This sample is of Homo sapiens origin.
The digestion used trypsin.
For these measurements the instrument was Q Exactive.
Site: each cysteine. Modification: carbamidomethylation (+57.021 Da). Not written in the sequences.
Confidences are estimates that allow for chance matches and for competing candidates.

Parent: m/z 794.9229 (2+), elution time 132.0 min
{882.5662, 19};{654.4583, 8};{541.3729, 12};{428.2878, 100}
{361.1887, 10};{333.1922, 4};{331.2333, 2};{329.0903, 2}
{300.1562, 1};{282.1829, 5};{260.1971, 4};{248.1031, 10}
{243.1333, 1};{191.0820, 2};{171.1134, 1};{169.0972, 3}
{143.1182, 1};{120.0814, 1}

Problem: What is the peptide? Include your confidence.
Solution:
#1 [Carbamyl]-FGLEGCEVLIPALK (prob. 90%)

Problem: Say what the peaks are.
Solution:
428.29 y4
882.57 y8
541.37 y5
361.19 b3
248.10 b2
654.46 y6
282.18 internal IPA
333.19 a3
260.20 y2
169.10 internal PA
191.08 b1
331.23 y3
120.08 immonium F
300.16 internal GLE
243.13 internal LE
171.11 internal GL
143.12 internal GL-28

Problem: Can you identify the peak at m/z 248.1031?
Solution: m/z: 248.1031 | Ion: b2 | Description: the first 2 residues (FG), charge 1+

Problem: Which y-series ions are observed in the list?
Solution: y2, y3, y4, y5, y6 and y8.

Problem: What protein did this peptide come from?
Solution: 2-oxoglutarate dehydrogenase complex component E1 (OGDH, Q02218), residues 278 to 291.